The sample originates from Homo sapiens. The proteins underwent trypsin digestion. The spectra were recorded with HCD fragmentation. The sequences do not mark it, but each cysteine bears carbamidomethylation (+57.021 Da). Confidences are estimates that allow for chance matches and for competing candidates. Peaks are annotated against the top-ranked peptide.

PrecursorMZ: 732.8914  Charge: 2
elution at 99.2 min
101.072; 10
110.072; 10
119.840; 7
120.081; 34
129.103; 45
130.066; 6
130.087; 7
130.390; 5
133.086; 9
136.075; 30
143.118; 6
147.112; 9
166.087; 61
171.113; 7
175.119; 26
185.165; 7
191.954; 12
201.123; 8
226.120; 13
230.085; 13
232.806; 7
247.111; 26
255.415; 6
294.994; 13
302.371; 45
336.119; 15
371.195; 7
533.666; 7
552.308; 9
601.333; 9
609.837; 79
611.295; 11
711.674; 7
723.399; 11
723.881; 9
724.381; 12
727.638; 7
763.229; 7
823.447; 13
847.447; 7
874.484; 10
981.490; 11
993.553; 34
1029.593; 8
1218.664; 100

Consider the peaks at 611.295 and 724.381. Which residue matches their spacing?
The observed gap, 113.086, agrees with the residue mass of leucine or isoleucine (L/I), 113.084.

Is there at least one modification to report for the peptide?
Yes, as follows: oxidation on M2.

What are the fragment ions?
immonium Q (101.07), immonium F (120.08), int(GL-CO) (143.12), int(GL) (171.11), y1 (175.12), int(IS) (201.12), int(PQ) (226.12), b2 (247.11), y10-H2O^2 (552.31), y11^2 (609.84), y5 (611.30), p-H2O^2 (723.88), y6 (724.38), y7 (823.45), y9 (993.55), y11 (1218.66)

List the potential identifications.
VM[Oxidation]PQGLVISFAMR
Match probability: 0.99

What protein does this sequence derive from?
Mitotic checkpoint serine/threonine-protein kinase BUB1 (BUB1, O43683), residues 888 to 900.

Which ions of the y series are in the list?
y1, y5, y6, y7, y9 and y11.